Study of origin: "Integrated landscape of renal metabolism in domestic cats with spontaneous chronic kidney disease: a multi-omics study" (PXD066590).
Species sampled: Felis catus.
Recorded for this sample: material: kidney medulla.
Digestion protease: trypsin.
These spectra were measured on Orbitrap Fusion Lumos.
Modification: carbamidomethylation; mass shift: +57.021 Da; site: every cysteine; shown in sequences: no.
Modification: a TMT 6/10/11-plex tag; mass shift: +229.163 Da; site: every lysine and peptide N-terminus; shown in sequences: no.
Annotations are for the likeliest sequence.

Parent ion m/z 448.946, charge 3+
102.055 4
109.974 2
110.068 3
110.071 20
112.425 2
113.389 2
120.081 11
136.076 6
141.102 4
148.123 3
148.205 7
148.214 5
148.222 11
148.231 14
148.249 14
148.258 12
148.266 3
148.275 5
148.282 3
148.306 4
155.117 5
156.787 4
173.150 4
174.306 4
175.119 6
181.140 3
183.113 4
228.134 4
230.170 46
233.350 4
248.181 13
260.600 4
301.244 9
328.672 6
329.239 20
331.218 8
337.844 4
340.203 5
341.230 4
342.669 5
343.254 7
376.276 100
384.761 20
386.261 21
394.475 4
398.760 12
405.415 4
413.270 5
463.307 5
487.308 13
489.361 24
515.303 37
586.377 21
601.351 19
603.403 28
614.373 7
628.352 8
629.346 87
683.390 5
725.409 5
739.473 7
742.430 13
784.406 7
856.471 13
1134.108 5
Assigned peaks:
* 376.276 = y1+
* 629.346 = b4+
* 230.170 = cleaved tag
* 515.303 = b3+
* 603.403 = y3+
* 489.361 = y2+
* 586.377 = y3-NH3+
* 386.261 = b2+
* 329.239 = b1+
* 601.351 = a4+
* 856.471 = b6+
* 742.430 = b5+
* 487.308 = a3+
* 301.244 = a1+
* 725.409 = b5-NH3+
* 102.055 = imm E
* 228.134 = int NL
Call: VGENLNIK
Confidence: 99%
Elemental formula: C54[13C]8H107N13[15N]2O17
Cleavages seen: 7 of 7
Species: Felis catus
Observed mass: 1343.816 Da